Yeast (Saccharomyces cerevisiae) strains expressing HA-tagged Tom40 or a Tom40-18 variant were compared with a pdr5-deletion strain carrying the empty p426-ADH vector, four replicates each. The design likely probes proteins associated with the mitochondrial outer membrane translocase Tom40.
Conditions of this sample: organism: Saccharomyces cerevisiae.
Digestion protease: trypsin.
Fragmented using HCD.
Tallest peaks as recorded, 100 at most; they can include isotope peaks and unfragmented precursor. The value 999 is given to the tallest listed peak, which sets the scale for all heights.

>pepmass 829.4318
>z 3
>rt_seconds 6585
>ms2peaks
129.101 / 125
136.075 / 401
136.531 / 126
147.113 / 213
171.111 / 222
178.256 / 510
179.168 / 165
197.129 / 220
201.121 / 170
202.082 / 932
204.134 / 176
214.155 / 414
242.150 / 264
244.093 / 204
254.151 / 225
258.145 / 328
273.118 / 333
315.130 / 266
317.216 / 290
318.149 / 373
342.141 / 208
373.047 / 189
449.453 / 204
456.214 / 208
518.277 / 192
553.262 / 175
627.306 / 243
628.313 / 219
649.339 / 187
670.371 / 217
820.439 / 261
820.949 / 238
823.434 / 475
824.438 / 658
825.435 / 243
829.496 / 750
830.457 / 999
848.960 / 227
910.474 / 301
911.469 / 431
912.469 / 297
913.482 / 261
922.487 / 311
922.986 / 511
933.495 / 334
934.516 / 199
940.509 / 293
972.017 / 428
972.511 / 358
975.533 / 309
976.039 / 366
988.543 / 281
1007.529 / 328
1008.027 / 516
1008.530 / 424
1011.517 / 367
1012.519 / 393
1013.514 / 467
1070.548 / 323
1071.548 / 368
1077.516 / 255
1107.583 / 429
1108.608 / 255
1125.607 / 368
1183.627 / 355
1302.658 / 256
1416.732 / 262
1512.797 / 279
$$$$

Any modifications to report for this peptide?
Yes, the peptide has oxidation on M8.

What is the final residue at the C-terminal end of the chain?
K (lysine).

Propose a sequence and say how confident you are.
SNASLAVM[Oxidation]LASEILHTSNILEEK
Assignment confidence: confident, 99%
Alternative assignments: none found

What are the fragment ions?
129.101 y(1)-H2O+, 147.113 y(1)+, 202.082 b(2)+, 258.145 y(2)-H2O+, 273.118 b(3)+, 318.149 internal AVM[Oxidation], 342.141 b(4)-H2O+, 456.214 b(5)-NH3+, 518.277 y(4)+, 823.434 p-H2O+++, 848.960 y(15)++, 922.487 y(16)++, 922.986 y(16)++ iso1, 933.495 y(8)+, 972.017 y(17)++, 972.511 y(17)++ iso1, 975.533 y(18)-CH4SO++, 976.039 y(18)-CH4SO++ iso1, 1007.529 y(18)++, 1008.027 y(18)++ iso1, 1008.530 y(18)++ iso2, 1070.548 y(9)+, 1071.548 y(9)+ iso1, 1107.583 y(20)++, 1183.627 y(10)+, 1416.732 b(14)+, 1512.797 y(13)+